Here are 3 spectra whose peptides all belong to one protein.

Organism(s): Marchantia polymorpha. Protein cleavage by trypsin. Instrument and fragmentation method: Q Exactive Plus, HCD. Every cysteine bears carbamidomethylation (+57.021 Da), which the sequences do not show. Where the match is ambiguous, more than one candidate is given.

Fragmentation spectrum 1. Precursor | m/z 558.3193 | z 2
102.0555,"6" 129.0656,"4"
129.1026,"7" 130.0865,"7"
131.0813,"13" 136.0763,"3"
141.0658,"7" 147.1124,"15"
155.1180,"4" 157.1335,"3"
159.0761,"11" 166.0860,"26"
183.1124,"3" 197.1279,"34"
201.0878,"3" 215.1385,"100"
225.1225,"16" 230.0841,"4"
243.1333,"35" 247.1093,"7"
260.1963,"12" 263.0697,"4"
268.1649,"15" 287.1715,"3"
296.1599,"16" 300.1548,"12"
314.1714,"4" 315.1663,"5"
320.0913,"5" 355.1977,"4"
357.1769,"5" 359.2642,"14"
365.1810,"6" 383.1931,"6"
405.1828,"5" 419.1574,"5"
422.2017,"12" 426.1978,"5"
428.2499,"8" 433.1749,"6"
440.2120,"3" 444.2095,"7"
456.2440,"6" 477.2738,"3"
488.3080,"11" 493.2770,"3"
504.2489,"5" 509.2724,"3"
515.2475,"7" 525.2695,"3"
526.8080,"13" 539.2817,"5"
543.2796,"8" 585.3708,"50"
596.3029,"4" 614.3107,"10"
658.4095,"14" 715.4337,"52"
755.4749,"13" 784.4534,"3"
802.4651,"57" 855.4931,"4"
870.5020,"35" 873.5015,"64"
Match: ELASGVAEVIK, probability 0.99
Ions assigned:
215.1385  a2
873.5015  y9
802.4651  y8
715.4337  y7
243.1333  b2
296.1599  b3-H2O
225.1225  b2-H2O
147.1124  y1
359.2642  y3
658.4095  y6
131.0813  internal AS-CO
300.1548  internal VAE
260.1963  y2
488.3080  y4
159.0761  internal AS
428.2499  y9-H2O++
129.1026  y1-H2O
141.0658  internal AS-H2O
130.0865  y1-NH3
383.1931  b4-H2O
102.0555  a1
357.1769  internal GVAE
315.1663  internal ASGV
539.2817  b6-H2O
855.4931  y9-H2O
314.1714  b3
440.2120  b5-H2O
201.0878  internal AE
784.4534  y8-H2O
Apparently also in the isolation window: VM[+15.9949]DGLPVTIR, 2+, precursor 558.81. Ions: b2 247.1093, b4 419.1574, y5 585.3708, y7 755.4749, y8 870.5020

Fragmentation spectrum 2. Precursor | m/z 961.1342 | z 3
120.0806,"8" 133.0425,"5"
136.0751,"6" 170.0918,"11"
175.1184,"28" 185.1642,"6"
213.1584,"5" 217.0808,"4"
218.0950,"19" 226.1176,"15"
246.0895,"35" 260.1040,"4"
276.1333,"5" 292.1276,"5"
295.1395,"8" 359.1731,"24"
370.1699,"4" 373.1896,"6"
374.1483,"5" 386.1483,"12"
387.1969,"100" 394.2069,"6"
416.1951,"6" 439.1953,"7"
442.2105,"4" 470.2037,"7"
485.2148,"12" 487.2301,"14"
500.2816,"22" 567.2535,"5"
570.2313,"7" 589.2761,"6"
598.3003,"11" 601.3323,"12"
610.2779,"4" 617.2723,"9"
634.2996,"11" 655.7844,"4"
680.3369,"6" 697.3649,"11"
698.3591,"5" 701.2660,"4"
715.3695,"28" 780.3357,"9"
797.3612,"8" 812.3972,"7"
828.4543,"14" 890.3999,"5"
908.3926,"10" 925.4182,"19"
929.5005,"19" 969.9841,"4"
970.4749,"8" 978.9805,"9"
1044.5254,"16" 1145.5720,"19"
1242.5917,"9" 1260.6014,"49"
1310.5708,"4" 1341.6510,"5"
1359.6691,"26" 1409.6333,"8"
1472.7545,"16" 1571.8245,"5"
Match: NMIGAFYQPQCVLVDTDTLNTLPDR, probability 0.99
Ions assigned:
387.1969  y3
1260.6014  y11
246.0895  b2
715.3695  y6
175.1184  y1
1359.6691  y12
359.1731  b3
500.2816  y4
1145.5720  y10
929.5005  y8
218.0950  a2
925.4182  b8
1044.5254  y9
1472.7545  y13
226.1176  internal QP
487.2301  b5
828.4543  y7
601.3323  y5
386.1483  internal PQC
485.2148  internal PQCV
598.3003  internal PQCVL
697.3649  y6-H2O
634.2996  b6
908.3926  b8-NH3
978.9805  y17++
1242.5917  y11-H2O
617.2723  b6-NH3
780.3357  b7-NH3
970.4749  y17-NH3++
120.0806  Imm-F
797.3612  b7
1409.6333  b12
439.1953  internal FYQ
470.2037  b5-NH3
416.1951  b4
680.3369  y12++
373.1896  internal CVL
136.0751  Imm-Y
185.1642  internal VL-CO
276.1333  internal GAF
133.0425  Imm-C(cam)
213.1584  internal VL
292.1276  internal YQ
1571.8245  y14
1341.6510  y12-H2O
217.0808  internal DT
1310.5708  b11
260.1040  internal CV
969.9841  y17-H2O++
370.1699  y3-NH3

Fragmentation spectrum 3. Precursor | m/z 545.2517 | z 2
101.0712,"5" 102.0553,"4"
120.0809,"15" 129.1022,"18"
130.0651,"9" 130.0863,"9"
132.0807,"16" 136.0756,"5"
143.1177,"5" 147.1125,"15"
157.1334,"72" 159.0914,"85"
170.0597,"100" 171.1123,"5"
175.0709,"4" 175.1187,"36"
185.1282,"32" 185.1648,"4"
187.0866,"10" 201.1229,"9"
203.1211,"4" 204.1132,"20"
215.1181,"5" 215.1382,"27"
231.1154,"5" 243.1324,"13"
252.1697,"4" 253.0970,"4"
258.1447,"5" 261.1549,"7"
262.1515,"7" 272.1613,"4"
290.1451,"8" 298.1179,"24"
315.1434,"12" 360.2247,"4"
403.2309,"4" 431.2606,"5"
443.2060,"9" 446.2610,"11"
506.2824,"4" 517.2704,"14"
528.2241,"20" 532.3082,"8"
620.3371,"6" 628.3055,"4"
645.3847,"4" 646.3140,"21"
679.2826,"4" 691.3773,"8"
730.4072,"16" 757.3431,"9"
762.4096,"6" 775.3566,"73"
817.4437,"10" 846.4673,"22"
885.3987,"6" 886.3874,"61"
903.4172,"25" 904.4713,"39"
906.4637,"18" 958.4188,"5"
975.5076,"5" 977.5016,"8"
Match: WQEENIDR, probability 0.99
Ions assigned:
159.0914  Imm-W
775.3566  y6
886.3874  y7-NH3
175.1187  y1
903.4172  y7
298.1179  b2-NH3
646.3140  y5
517.2704  y4
315.1434  b2
443.2060  y7-H2O++
757.3431  y6-H2O
290.1451  y2
885.3987  y7-H2O
101.0712  Imm-Q
102.0553  Imm-E
403.2309  y3
628.3055  y5-H2O
Apparently also in the isolation window: ALSSGQVGIEK, 2+, precursor 544.80. Ions: y1 147.1125, b2 185.1282, b3 272.1613, y4 446.2610, y7 730.4072, y8 817.4437, y9 904.4713

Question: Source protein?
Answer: 3-dehydroquinate synthase (AXG93_4324s1570, A0A176W020).

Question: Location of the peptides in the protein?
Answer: NMIGAFYQPQCVLVDTDTLNTLPDR (257-281), ELASGVAEVIK (282-292), WQEENIDR (304-311).

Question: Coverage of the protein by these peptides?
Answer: Of the 491 residues in the protein, the peptides cover 44, or 9%.